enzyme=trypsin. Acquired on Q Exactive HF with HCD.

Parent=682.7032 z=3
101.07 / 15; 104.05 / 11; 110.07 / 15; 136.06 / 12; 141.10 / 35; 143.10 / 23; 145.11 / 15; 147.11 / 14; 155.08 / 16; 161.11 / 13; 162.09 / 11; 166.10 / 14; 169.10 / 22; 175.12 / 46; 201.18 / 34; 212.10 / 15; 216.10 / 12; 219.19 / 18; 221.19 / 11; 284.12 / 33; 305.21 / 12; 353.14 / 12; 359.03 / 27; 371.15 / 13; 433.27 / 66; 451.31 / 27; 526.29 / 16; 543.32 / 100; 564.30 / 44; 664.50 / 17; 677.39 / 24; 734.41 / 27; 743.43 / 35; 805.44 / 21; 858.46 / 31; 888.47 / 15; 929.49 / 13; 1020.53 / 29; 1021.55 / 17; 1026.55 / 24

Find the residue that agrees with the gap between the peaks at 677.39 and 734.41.
It works out to 57.02, which fits glycine (G) (residue mass 57.02).

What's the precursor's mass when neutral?
Evaluating 3 × (m/z − 1.00728) gives 2045.088 Da.

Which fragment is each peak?
y1 = 175.12 | y5 = 543.32 | y7 = 743.43 | y8 = 858.46 | y9 = 929.49 | y10 = 1026.55 | b1 = 433.27 | b2 = 564.30 | b3 = 677.39 | b4 = 734.41 | b5 = 805.44 | b7 = 1020.53 | y5-NH3 = 526.29 | b6-H2O = 888.47 | internal-PA-CO = 141.10 | internal-PG = 155.08 | internal-PA = 169.10 | internal-NP = 212.10 | internal-TN = 216.10 | internal-PAD = 284.12 | internal-PADS = 371.15 | Q immonium = 101.07 | M immonium = 104.05 | cleaved tag = 305.21

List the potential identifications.
(+304.21)-QMLGATNPADSLPGTIR, 99%